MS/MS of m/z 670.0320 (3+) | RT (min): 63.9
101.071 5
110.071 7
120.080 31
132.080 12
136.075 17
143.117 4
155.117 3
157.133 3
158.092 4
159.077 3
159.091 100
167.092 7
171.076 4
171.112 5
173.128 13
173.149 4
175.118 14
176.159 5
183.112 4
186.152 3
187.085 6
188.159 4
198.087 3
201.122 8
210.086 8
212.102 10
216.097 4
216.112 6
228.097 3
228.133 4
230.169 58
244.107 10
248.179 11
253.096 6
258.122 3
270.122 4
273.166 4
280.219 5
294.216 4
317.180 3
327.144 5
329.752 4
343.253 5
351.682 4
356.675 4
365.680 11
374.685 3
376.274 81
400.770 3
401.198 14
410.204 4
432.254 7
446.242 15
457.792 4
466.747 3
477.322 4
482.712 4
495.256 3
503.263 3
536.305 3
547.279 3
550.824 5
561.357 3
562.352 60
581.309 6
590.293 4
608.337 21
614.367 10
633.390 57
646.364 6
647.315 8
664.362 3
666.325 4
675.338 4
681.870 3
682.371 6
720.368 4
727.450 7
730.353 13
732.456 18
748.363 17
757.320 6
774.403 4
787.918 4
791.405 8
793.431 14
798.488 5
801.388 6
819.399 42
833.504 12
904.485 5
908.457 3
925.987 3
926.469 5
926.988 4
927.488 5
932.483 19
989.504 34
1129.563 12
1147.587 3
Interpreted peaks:
159.091	imm W
376.274	y1
562.352	y2
230.169	whole tag
633.390	y3
819.399	b7
989.504	b9
932.483	b8
732.456	y4
748.363	b6
446.242	b2
173.128	int TV-CO
730.353	b6-H2O
833.504	y5
244.107	int GW
791.405	a7
201.122	int TV
647.315	b5
216.112	int GW-CO
801.388	b7-H2O
171.112	int LG
904.485	a8
590.293	b4
143.117	int LG-CO
720.368	a6
273.166	y2-NH3++
183.112	int TV-H2O
503.263	b3
664.362	precursor-NH3+++
159.077	int GT
258.122	int AW
Proposed peptide: [+229.1629]-TDGSGTALGWTVAWK[+229.1629]
Assignment confidence: 99%
Formula: C86[13C]8H144N20[15N]2O26
Monoisotopic mass: 2007.0831 Da
Mass error: -4.5 ppm
Matched intensity: 60%
Backbone bonds with an ion: 13 of 14
Protein match: Streptavidin (P22629)
Observed mass: 2007.074 Da
Stretches of unproven order: T1-D2

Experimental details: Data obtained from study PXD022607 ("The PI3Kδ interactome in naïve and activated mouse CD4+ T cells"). Sample source (organism): Mus musculus. Conditions of this sample: material: CD4+ T cell blasts; extract: streptavidin affinity purification; mixed: p110δ-AviTag vs control pull-down, unstimulated vs TCR-stimulated. The proteins underwent trypsin digestion. Recorded with HCD fragmentation (instrument: Q Exactive Plus).